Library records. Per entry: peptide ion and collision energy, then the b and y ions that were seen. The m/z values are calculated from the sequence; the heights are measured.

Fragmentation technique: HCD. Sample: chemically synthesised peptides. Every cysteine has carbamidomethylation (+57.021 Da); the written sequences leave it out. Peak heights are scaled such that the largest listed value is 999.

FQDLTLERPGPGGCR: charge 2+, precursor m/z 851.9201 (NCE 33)
1528.721 ... 60 [b14]
1003.521 ... 140 [b8]
778.386 ... 100 [y14++]
714.357 ... 110 [y13++]
700.320 ... 430 [y7]
656.843 ... 999 [y12++]
600.301 ... 100 [y11++]
549.777 ... 60 [y10++]
546.245 ... 50 [y5]
428.714 ... 190 [y8++]
391.161 ... 270 [b3]
276.134 ... 100 [b2]
175.119 ... 180 [y1]

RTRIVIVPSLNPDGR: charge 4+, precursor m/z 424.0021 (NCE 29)
625.391 ... 110 [b11++]
568.369 ... 310 [b10++]
558.263 ... 120 [y5]
511.827 ... 999 [b9++]
468.311 ... 50 [b8++]
444.220 ... 529 [y4]
419.785 ... 380 [b7++]
370.250 ... 60 [b6++]
347.167 ... 110 [y3]
279.635 ... 30 [y5++]
232.140 ... 340 [y2]
222.614 ... 280 [y4++]
175.119 ... 20 [y1]

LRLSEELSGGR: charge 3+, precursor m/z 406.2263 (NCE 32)
841.478 ... 40 [b7]
728.394 ... 569 [b6]
618.321 ... 40 [y6]
599.351 ... 320 [b5]
489.278 ... 190 [y5]
470.309 ... 100 [b4]
383.277 ... 40 [b3]
376.194 ... 999 [y4]
300.179 ... 10 [b5++]
289.162 ... 330 [y3]
270.192 ... 80 [b2]
232.140 ... 50 [y2]
188.601 ... 40 [y4++]
175.119 ... 120 [y1]

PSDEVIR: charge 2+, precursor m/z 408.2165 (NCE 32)
718.373 ... 999 [y6]
631.341 ... 290 [y5]
528.230 ... 10 [b5]
516.314 ... 250 [y4]
429.162 ... 20 [b4]
387.271 ... 90 [y3]
300.119 ... 30 [b3]
288.203 ... 40 [y2]
185.092 ... 70 [b2]
175.119 ... 150 [y1]

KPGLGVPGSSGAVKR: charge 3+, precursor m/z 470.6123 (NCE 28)
1014.569 ... 10 [y11]
1008.547 ... 20 [b12]
937.510 ... 30 [b11]
880.489 ... 20 [b10]
858.479 ... 320 [y9]
793.457 ... 110 [b9]
761.426 ... 200 [y8]
706.425 ... 150 [b8]
704.405 ... 120 [y7]
641.367 ... 400 [y14++]
617.373 ... 270 [y6]
592.841 ... 100 [y13++]
564.330 ... 20 [y12++]
552.350 ... 639 [b6]
530.341 ... 360 [y5]
507.788 ... 50 [y11++]
504.777 ... 10 [b12++]
479.277 ... 20 [y10++]
473.319 ... 100 [y4]
469.259 ... 20 [b11++]
453.282 ... 90 [b5]
440.748 ... 10 [b10++]
429.743 ... 999 [y9++]
402.282 ... 120 [y3]
397.232 ... 40 [b9++]
396.261 ... 120 [b4]
381.217 ... 20 [y8++]
353.716 ... 40 [b8++]
352.706 ... 160 [y7++]
309.190 ... 270 [y6++]
303.214 ... 70 [y2]
283.176 ... 20 [b3]
265.674 ... 130 [y5++]
237.163 ... 40 [y4++]
226.155 ... 70 [b2]
201.645 ... 10 [y3++]
175.119 ... 70 [y1]

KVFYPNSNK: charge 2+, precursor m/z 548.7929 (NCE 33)
968.484 ... 230 [y8]
950.473 ... 20 [b8]
869.415 ... 529 [y7]
836.430 ... 20 [b7]
749.398 ... 20 [b6]
722.347 ... 280 [y6]
559.283 ... 999 [y5]
538.302 ... 90 [b4]
462.231 ... 50 [y4]
375.239 ... 50 [b3]
348.188 ... 110 [y3]
261.156 ... 60 [y2]
228.171 ... 90 [b2]
147.113 ... 50 [y1]

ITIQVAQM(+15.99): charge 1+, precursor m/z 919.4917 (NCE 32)
592.276 ... 120 [y5]
555.350 ... 490 [b5]
464.217 ... 430 [y4]
456.282 ... 999 [b4]
365.149 ... 659 [y3]
328.223 ... 180 [b3]
294.112 ... 839 [y2]
215.139 ... 749 [b2]
166.053 ... 619 [y1]

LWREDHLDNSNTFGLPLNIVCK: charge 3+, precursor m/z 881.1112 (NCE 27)
1380.629 ... 51 [b11]
1261.697 ... 128 [y11]
1179.554 ... 102 [b9]
1168.095 ... 51 [b20++]
1160.650 ... 307 [y10]
1118.561 ... 77 [b19++]
1065.511 ... 179 [b8]
1062.019 ... 102 [b18++]
1013.581 ... 640 [y9]
1004.997 ... 77 [b17++]
956.560 ... 102 [y8]
950.484 ... 128 [b7]
899.929 ... 384 [b15++]
843.476 ... 999 [y7]
837.400 ... 179 [b6]
814.876 ... 205 [b13++]
741.342 ... 410 [b12++]
700.341 ... 154 [b5]
690.818 ... 410 [b11++]
633.797 ... 154 [b10++]
633.339 ... 128 [y5]
590.281 ... 154 [b9++]
533.259 ... 282 [b8++]
519.296 ... 102 [y4]
475.746 ... 51 [b7++]
422.241 ... 102 [y7++]
419.204 ... 77 [b6++]
406.212 ... 179 [y3]
307.143 ... 333 [y2]
147.113 ... 51 [y1]

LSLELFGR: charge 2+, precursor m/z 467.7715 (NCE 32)
821.452 ... 999 [y7]
734.420 ... 879 [y6]
621.336 ... 939 [y5]
492.293 ... 819 [y4]
443.250 ... 50 [b4]
379.209 ... 340 [y3]
367.713 ... 20 [y6++]
314.207 ... 20 [b3]
232.140 ... 120 [y2]
201.123 ... 380 [b2]
175.119 ... 100 [y1]